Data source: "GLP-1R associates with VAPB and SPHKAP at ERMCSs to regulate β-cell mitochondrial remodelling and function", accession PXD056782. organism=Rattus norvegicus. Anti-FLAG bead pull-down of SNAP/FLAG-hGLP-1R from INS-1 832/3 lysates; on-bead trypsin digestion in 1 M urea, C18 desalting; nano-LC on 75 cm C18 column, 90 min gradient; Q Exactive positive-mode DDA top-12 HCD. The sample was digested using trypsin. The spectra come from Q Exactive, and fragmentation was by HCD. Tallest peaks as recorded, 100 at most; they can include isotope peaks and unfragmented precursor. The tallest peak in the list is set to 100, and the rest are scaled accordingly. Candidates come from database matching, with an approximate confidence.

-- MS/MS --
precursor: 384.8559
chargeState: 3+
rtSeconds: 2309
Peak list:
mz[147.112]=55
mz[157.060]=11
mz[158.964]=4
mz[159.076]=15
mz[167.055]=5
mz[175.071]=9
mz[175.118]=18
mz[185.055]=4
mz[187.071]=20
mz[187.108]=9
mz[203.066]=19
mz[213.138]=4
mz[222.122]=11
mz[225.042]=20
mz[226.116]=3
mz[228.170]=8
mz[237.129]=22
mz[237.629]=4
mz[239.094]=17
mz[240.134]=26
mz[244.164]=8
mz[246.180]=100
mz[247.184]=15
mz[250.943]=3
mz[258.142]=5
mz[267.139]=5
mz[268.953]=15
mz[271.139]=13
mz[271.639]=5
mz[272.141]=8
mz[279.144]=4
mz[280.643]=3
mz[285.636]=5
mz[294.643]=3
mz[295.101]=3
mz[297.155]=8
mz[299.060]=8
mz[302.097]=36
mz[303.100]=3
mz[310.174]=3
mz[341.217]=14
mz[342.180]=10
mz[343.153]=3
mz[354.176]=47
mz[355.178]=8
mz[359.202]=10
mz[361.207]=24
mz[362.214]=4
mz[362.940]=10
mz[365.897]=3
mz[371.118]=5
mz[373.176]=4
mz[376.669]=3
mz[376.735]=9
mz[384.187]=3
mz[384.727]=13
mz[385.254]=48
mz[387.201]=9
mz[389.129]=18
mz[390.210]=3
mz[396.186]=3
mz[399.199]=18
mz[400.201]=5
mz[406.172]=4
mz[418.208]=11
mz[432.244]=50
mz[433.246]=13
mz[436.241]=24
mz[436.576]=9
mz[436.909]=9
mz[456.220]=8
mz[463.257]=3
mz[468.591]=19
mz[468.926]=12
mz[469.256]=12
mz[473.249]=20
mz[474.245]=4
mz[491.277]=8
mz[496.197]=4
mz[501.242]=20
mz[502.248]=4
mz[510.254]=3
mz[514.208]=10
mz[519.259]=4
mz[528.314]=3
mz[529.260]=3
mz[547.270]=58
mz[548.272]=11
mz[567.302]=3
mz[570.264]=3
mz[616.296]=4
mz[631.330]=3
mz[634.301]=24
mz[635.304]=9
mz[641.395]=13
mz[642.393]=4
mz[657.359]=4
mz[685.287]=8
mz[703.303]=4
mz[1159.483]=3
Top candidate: EKGGFSDADVK
How sure: very strong, 99%
Mods: none | Elemental formula: C49H77N13O19 | Precursor error: +0.0 ppm | Bonds covered: 7 of 10 | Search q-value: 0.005 | Residues whose order the peaks leave open: E1-K2, G3-F5
Annotated peaks: 147.112 -> y1; 159.076 -> internal DA-CO; 175.071 -> internal SD-CO; 185.055 -> internal SD-H2O; 187.071 -> internal DA; 203.066 -> internal SD; 228.170 -> y2-H2O; 240.134 -> b2-H2O; 246.180 -> y2; 247.184 -> y2 iso1; 258.142 -> b2; 294.643 -> b6-H2O++; 297.155 -> b3-H2O; 302.097 -> internal DAD; 303.100 -> internal DAD iso1; 354.176 -> b4-H2O; 355.178 -> b4-H2O iso1; 361.207 -> y3; 362.214 -> y3 iso1; 389.129 -> internal SDAD; 390.210 -> internal KGGF; 432.244 -> y4; 433.246 -> y4 iso1; 501.242 -> b5-H2O; 502.248 -> b5-H2O iso1; 519.259 -> b5; 529.260 -> y5-H2O; 547.270 -> y5; 548.272 -> y5 iso1; 616.296 -> y6-H2O; 634.301 -> y6; 635.304 -> y6 iso1; 703.303 -> b7-H2O